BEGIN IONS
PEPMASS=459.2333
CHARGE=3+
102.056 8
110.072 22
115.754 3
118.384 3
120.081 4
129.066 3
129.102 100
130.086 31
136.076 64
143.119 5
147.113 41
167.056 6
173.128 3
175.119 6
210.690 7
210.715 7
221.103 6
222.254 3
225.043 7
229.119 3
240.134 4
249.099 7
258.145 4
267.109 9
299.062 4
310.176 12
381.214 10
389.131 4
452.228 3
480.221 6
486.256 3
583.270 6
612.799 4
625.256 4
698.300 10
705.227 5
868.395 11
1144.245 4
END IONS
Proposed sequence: LKEHGLDSDAYK - 0.99
Formula: C60H94N16O21 | Monoisotopic mass: 1374.6779 Da | Precursor error: +0.1 ppm | Matched intensity: 77% | Bond coverage: 5 of 11 | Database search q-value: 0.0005 | Organism: Bacillus subtilis | Neutral mass: 1374.678 Da | Order taken from the database: L1-L6, S8-D9
Peak identities: 147.113 y1 +K | 310.176 y2 +Y | 381.214 y3 +A | 583.270 y5 +SD | 698.300 y6 +D | 129.102 y1-18 | 130.086 y1-17 | 229.119 int LD | 240.134 int KE-18 | 249.099 int EH-18 | 258.145 int KE | 267.109 int EH | 389.131 int DSDA | 452.228 int KEHG | 102.056 immonium E | 110.072 immonium H | 136.076 immonium Y

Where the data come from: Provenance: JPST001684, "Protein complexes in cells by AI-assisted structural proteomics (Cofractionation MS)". The sample comes from Bacillus subtilis subsp. subtilis str. 168. The sample: strain: 168. Digestion of the proteins employed trypsin. Analysis was carried out on Q Exactive.